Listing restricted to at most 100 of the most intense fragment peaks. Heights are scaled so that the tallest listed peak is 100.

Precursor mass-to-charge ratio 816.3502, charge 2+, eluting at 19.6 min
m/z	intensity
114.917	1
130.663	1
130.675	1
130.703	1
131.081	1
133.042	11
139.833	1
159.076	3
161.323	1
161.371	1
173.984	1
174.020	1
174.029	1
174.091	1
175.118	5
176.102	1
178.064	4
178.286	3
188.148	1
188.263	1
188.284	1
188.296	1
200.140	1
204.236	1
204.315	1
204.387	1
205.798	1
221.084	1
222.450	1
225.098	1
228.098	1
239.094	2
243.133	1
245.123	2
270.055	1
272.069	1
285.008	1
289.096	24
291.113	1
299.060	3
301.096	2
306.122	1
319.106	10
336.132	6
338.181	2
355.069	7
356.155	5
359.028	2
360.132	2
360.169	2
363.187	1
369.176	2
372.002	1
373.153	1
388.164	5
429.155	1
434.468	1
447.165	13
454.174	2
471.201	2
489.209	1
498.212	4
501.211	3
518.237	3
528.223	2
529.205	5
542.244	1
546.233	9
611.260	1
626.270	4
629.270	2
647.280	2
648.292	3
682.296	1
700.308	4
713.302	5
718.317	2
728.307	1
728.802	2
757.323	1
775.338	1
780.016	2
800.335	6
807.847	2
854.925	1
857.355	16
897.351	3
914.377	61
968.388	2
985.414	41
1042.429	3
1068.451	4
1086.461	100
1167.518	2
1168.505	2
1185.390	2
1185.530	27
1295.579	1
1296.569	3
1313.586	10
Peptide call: SAC[Carbamidomethyl]QVTAGGSSQC[Carbamidomethyl]YR
Probability correct: 99%
Not ruled out: -
Modified residues: carbamidomethylation on C3 and carbamidomethylation on C13; Chemical formula: C63H102N22O25S2; Calculated monoisotopic mass: 1630.6828 Da; Error: +1.9 ppm; Share of listed intensity explained: 81%; Cleavages seen: 13 of 14; Species: Homo sapiens; Precursor neutral mass: 1630.686 Da
Explained peaks:
mz,ion
131.081,a2
133.042,immonium C(cam)
159.076,b2
175.118,y1
289.096,int C[Carbamidomethyl]Q
291.113,a3
301.096,b3-H2O
319.106,b3
338.181,y2
360.132,int AC[Carbamidomethyl]Q
388.164,int C[Carbamidomethyl]QV
429.155,b4-H2O
447.165,b4
489.209,int C[Carbamidomethyl]QVT
498.212,y3
518.237,a5
528.223,b5-H2O
529.205,b5-NH3
546.233,b5
626.270,y4
629.270,b6-H2O
647.280,b6
648.292,y12-H2O++
700.308,b7-H2O
713.302,y5
718.317,b7
728.307,y13-H2O++
728.802,y13-NH3++
757.323,b8-H2O
775.338,b8
800.335,y6
857.355,y7
897.351,y8-NH3
914.377,y8
968.388,y9-NH3
985.414,y9
1068.451,y10-H2O
1086.461,y10
1167.518,y11-H2O
1168.505,y11-NH3
1185.530,y11
1295.579,y12-H2O
1296.569,y12-NH3
1313.586,y12

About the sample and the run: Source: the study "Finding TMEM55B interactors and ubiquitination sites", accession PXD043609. Species: Homo sapiens. Sample details: strain: U2OS; material: cells; genotype: overexpression of TMEM55B-GFP; extract: GFP immunoprecipitation, gel bands. The protease used was trypsin. Fragmentation by HCD; spectra measured on Orbitrap Fusion Lumos.